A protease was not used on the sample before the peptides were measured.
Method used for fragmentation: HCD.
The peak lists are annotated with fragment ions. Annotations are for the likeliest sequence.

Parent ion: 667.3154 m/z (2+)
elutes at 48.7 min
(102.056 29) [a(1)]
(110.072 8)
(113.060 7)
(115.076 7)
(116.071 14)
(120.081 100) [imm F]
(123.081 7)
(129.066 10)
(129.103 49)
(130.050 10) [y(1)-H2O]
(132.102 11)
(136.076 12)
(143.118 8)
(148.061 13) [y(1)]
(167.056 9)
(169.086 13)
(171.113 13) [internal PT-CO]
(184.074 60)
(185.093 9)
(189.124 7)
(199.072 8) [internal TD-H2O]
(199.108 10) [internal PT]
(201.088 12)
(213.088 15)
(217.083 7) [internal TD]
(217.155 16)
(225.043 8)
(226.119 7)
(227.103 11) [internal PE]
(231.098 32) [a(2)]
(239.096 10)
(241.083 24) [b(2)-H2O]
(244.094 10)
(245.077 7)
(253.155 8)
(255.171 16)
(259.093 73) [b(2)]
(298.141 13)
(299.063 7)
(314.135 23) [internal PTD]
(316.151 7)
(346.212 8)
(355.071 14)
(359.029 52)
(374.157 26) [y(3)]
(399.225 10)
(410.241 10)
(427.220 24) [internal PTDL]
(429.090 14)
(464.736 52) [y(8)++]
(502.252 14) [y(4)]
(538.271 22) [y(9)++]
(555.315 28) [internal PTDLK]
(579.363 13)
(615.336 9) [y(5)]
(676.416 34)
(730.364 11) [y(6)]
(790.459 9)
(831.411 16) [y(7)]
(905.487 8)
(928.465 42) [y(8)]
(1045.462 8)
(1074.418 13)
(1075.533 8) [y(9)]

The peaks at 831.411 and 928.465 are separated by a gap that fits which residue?
The two peaks differ by 97.054; this matches proline (P), residue mass 97.053.

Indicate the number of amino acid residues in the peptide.
11 residues in total.

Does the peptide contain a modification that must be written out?
No.

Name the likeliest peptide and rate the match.
EEFPTDLKPEE
Confidence in the match: firm

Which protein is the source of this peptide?
Beta-synuclein (Sncb, Q91ZZ3), residues 86 to 96.

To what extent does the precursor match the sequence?
Calc. m/z 667.3115, error +5.8 ppm.